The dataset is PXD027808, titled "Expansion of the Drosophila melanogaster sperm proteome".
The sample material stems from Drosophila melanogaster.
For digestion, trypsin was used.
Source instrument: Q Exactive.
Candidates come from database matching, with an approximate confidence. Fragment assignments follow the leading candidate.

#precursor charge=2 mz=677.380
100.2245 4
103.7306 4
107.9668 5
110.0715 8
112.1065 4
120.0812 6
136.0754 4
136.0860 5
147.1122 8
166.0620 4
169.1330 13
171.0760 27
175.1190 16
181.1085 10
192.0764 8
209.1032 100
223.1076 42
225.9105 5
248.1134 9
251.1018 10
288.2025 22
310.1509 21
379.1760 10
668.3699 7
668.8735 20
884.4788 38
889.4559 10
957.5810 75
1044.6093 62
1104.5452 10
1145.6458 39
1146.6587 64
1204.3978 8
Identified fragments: 110.0715 immonium H, 175.1190 y1, 181.1085 a2, 209.1032 b2, 310.1509 b3, 379.1760 b4-H2O, 668.3699 p-H2O(2+), 668.8735 p-NH3(2+), 957.5810 y9, 1044.6093 y10, 1145.6458 y11
Hits:
* AHTSPITALTVSR: very likely
Bonds covered: 4 of 12
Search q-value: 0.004